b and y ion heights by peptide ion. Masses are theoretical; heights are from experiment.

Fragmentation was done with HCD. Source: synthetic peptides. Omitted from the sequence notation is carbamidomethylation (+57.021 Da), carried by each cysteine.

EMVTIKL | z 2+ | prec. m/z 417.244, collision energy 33
132.102	11	y1
260.197	100	y2
261.090	8	b2
373.281	15	y3
474.329	34	y4
573.397	19	y5

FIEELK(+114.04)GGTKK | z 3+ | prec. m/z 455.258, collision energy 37
147.113	33	y1
261.160	23	b2
275.208	13	y2
366.722	6	y6²⁺
376.255	8	y3
423.264	4	y7²⁺
433.277	16	y4
487.785	3	y8²⁺
490.298	100	y5
552.306	6	y9²⁺
732.436	43	y6
845.520	26	y7
974.563	15	y8
1103.605	9	y9

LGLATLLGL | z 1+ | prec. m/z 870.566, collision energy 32
171.113	19	b2
284.197	64	b3
302.207	24	y3
355.234	36	b4
415.292	10	y4
456.282	100	b5
516.339	9	y5
569.366	100	b6
682.450	21	b7
739.471	9	b8

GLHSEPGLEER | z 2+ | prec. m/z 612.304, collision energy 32
171.113	1	b2
175.119	10	y1
304.162	19	y2
308.172	38	b3
395.204	12	b4
396.206	1	b8²⁺
433.204	2	y3
524.246	14	b5
525.249	2	b10²⁺
527.252	74	y9²⁺
583.794	3	y10²⁺
603.310	22	y5
621.299	1	b6
700.362	100	y6
791.405	1	b8
829.405	23	y7
916.437	80	y8
920.447	2	b9
1053.496	6	y9

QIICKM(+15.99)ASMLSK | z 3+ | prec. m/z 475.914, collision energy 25
147.113	21	y1
234.145	18	y2
242.150	8	b2
347.229	13	y3
355.234	3	b3
392.191	3	y7²⁺
456.238	23	y8²⁺
478.269	18	y4
536.253	100	y9²⁺
565.301	31	y5
592.795	90	y10²⁺
636.339	28	y6
640.314	5	b11²⁺
649.337	10	y11²⁺
783.374	13	y7
911.469	5	y8

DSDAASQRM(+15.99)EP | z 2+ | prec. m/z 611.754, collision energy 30
203.066	20	b2
318.093	61	b3
338.658	2	y5²⁺
382.174	5	y6²⁺
389.130	31	b4
417.692	4	y7²⁺
453.211	5	y8²⁺
460.167	18	b5
547.199	4	b6
548.250	18	y4
676.308	27	y5
763.340	100	y6
834.377	75	y7
905.415	23	y8
1020.441	11	y9

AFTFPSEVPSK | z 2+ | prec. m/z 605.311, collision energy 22
219.113	28	b2
320.160	32	b3
331.198	22	y3
372.200	23	y7²⁺
430.266	4	y4
445.735	11	y8²⁺
467.229	8	b4
496.258	7	y9²⁺
569.793	3	y10²⁺
646.341	4	y6
743.393	100	y7
879.425	3	b8
890.462	17	y8
991.509	23	y9

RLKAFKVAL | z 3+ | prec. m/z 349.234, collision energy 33
132.102	100	y1
203.139	26	y2
235.166	40	b4²⁺
270.192	78	b2
302.207	3	y3
308.700	5	b5²⁺
324.708	1	y6²⁺
372.748	76	b6²⁺
398.287	87	b3
422.282	35	b7²⁺
430.302	22	y4
457.800	27	b8²⁺
469.325	26	b4
577.371	14	y5
616.393	60	b5
648.408	3	y6
744.488	32	b6

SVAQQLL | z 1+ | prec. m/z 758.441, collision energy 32
132.102	33	y1
187.108	100	b2
245.186	17	y2
258.145	47	b3
373.245	29	y3
386.203	59	b4
501.303	5	y4
514.262	65	b5
572.340	2	y5
627.346	28	b6

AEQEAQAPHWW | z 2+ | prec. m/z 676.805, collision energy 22
201.087	33	b2
205.097	10	y1
329.146	51	b3
391.176	9	y2
448.214	2	y7²⁺
458.188	33	b4
528.235	19	y3
529.225	40	b5
574.760	5	b10²⁺
576.765	100	y9²⁺
625.288	99	y4
641.286	8	y10²⁺
657.284	39	b6
696.325	93	y5
728.321	44	b7
824.384	44	y6
825.374	13	b8
895.421	57	y7
962.433	4	b9
1024.464	48	y8
1148.512	4	b10
1152.522	18	y9